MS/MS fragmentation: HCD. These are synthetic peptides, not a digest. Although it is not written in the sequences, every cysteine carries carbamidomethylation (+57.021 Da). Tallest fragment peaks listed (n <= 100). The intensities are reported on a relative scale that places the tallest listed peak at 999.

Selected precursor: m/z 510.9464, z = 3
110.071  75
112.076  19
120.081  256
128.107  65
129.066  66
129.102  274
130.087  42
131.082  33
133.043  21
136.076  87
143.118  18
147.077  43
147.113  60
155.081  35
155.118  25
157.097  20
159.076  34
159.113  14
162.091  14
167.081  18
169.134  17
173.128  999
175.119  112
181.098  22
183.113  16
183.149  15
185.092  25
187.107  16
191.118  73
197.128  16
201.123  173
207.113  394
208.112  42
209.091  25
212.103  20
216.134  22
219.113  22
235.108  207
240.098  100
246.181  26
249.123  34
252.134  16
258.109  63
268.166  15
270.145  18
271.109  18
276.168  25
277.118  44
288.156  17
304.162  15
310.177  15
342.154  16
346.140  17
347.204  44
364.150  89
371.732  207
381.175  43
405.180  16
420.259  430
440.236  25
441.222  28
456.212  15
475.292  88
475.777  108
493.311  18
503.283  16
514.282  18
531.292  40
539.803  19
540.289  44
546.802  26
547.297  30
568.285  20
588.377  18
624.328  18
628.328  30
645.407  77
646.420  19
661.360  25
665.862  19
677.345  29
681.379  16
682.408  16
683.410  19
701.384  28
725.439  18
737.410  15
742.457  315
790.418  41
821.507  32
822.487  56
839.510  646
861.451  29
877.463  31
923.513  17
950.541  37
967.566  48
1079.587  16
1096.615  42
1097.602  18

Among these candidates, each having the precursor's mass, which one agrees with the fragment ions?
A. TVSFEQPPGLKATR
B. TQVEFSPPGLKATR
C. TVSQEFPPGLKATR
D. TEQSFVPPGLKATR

A, i.e. TVSFEQPPGLKATR. In terms of matched b and y ions, the counts are 16 for A, 11 for B, 14 for C and 11 for D.

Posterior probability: 0.99
Ions assigned: y1 +R 175.119, y2 +T 276.168, y3 +A 347.204, y4 +K 475.292, y5 +L 588.377, y6 +G 645.407, y7 +P 742.457, y7^2+ 371.732, y8 +P 839.510, y8^2+ 420.259, y9 +Q 967.566, y10 +E 1096.615, y12^2+ +SF 665.862, b2 +TV 201.123, b3 +S 288.156, b12^2+ 628.328, y7-NH3 725.439, y8-H2O 821.507, y8-NH3 822.487, y9-NH3 950.541, y9-NH3^2+ 475.777, y10-NH3 1079.587, y10-H2O^2+ 539.803, y10-NH3^2+ 540.289, b2-H2O 183.113, b3-H2O 270.145, a2 173.128, internal PG 155.081, internal VS-CO 159.113, internal VS 187.107, internal SF-CO 207.113, internal SF 235.108, internal EQ-H2O 240.098, internal FE-CO 249.123, internal PPG 252.134, internal EQ 258.109, internal PGL 268.166, internal FE 277.118, internal SFE-H2O 346.140, internal SFE 364.150, internal FEQ 405.180, internal PPGLK 493.311, imm. F 120.081